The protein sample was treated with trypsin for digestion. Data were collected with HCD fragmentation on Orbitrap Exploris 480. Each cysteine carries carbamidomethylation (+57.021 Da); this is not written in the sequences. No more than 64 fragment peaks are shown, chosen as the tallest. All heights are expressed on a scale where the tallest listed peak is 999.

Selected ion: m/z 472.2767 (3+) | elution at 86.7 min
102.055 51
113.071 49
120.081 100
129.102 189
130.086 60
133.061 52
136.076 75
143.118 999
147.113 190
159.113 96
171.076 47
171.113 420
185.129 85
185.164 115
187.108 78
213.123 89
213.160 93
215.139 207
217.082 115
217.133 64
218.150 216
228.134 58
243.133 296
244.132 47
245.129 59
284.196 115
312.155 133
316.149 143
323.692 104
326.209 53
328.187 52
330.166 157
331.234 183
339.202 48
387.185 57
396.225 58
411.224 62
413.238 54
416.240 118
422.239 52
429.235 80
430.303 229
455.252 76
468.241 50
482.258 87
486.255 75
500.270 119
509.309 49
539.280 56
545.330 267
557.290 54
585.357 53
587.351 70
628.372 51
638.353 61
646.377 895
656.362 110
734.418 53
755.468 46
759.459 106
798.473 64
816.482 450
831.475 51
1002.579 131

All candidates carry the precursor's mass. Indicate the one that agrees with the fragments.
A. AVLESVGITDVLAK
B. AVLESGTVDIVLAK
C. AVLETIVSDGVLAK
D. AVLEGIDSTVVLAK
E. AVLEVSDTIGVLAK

Best fit: A
Matched b and y ions: 15 for A, 10 for B, 8 for C, 8 for D and 9 for E.

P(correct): 99%
Labelled peaks:
- a2, 143.118
- y6, 646.377
- y8, 816.482
- b2, 171.113
- LE internal, 243.133
- y5, 545.330
- y4, 430.303
- y2, 218.150
- IT internal, 215.139
- y1, 147.113
- y1-H2O, 129.102
- y3, 331.234
- LES internal, 330.166
- ESV internal, 316.149
- LES-H2O internal, 312.155
- y10, 1002.579
- b5, 500.270
- b3, 284.196
- ES internal, 217.082
- VL-CO internal, 185.164
- b7, 656.362
- y7, 759.459
- y6²⁺, 323.692
- SV-CO internal, 159.113
- VL internal, 213.160
- b5-H2O, 482.258
- LA internal, 185.129
- VLES internal, 429.235
- SV internal, 187.108
- y8-H2O, 798.473
- b7-H2O, 638.353
- y1-NH3, 130.086
- GITD internal, 387.185
- b4, 413.238
- DVL internal, 328.187
- y6-H2O, 628.372
- imm. E, 102.055